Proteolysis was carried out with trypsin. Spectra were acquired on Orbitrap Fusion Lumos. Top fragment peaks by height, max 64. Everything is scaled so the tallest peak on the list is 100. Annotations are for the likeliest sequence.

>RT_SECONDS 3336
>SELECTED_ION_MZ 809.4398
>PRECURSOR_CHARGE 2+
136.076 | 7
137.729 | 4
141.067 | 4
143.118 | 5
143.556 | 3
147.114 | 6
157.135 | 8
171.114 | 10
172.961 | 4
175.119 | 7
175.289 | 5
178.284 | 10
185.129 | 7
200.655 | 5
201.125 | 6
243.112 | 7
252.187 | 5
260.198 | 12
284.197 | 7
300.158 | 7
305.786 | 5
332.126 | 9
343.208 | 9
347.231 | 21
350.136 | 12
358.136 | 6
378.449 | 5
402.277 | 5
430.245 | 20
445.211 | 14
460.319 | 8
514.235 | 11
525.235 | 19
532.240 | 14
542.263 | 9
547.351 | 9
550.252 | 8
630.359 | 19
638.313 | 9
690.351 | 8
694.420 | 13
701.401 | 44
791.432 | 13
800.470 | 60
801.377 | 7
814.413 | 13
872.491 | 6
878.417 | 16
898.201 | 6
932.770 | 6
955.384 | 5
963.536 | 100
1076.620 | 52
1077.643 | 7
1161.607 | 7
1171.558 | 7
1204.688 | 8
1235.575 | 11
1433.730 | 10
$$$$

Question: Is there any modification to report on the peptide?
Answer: No modification to report.

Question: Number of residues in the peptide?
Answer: Number of residues: 15.

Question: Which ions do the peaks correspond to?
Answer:
| m/z | ion |
|---|---|
| 175.119 | y1 +R |
| 343.208 | y3 +PA |
| 430.245 | y4 +S |
| 701.401 | y7 +GTI |
| 800.470 | y8 +V |
| 963.536 | y9 +Y |
| 1076.620 | y10 +L |
| 1204.688 | y11 +Q |
| 185.129 | b2 +AL |
| 300.158 | b3 +D |
| 542.263 | b5 +NQ |
| 525.235 | b5-NH3 |
| 801.377 | b7-NH3 |
| 157.135 | a2 |
| 201.125 | internal-IS |
| 243.112 | internal-NQ |
| 358.136 | internal-DNQ |
| 136.076 | imm Y |

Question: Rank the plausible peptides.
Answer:
* ALDNQLYVGTISPAR	very high